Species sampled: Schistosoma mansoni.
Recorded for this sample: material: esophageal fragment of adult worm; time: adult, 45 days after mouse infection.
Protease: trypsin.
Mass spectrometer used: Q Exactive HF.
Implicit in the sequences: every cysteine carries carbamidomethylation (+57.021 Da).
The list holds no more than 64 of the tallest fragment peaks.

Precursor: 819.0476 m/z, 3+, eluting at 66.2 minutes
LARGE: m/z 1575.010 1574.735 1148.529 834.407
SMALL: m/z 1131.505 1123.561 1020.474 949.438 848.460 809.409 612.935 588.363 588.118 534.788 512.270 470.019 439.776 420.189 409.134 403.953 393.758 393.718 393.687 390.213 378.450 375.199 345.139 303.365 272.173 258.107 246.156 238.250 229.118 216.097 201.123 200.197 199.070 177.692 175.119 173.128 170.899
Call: SQELSSLMACSIQADPNTFEAR [0.90]
Modified residues: only the fixed ones; Formula: C101H163N29O38S2; Precursor error: +2.2 ppm; Matched intensity: 59%; Cleavages seen: 9 of 21; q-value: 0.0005; Order not shown by the fragments: S1-Q2, L4-I12, P16-F19
Identified fragments: 834.407 (y(7)+), 1148.529 (y(10)+), 949.438 (y(8)+), 1020.474 (y(9)+), 216.097 (b(2)+), 345.139 (b(3)+), 1131.505 (y(10)-NH3+), 201.123 (int(LS)), 173.128 (int(LS-CO)), 175.119 (y(1)+), 258.107 (int(QE)), 375.199 (y(3)+), 199.070 (b(2)-NH3+), 246.156 (y(2)+)